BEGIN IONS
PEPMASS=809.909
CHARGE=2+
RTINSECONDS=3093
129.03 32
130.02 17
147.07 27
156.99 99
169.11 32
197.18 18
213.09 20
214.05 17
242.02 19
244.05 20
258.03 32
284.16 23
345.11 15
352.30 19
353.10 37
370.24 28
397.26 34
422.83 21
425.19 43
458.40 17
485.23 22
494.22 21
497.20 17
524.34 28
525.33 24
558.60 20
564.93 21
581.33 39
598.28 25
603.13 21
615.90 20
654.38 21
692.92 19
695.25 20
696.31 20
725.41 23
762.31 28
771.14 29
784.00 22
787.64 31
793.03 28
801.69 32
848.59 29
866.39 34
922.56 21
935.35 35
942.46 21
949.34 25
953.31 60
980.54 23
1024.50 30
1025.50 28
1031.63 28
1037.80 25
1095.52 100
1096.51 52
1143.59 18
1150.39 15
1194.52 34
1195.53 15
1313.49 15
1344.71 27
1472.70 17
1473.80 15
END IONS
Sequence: [-17.0265]-QSIIVAASSRSEMEK
Probability correct: 99%
Bond coverage: 7 of 14
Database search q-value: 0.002
From protein: FERM, ARHGEF and pleckstrin domain-containing protein 1 (Farp1, F8VPU2)
Position in protein: 835-849
Organism: Mus musculus
Measured neutral mass: 1617.803 Da
Order taken from the database: Q1-I3, S9-E14
Fragment matches:
mz,ion
129.03,y1-H2O
147.07,y1
284.16,a3
397.26,a4
425.19,b4
524.34,b5
654.38,y12++
725.41,a8
762.31,y6-NH3
866.39,y7
953.31,y8
1024.50,y9
1095.52,y10
1096.51,y10 M+1
1194.52,y11
1472.70,b14
1473.80,b14 M+1

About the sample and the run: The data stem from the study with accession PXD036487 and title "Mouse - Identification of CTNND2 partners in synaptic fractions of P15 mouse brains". In terms of species, the sample is from Mus musculus. Conditions of this sample: strain: Swiss; material: brain synaptic membrane fraction; time: postnatal day 15. enzyme=trypsin. MS instrument: Orbitrap Fusion | fragmentation: HCD. Expect fragment mass errors of up to 0.5 m/z.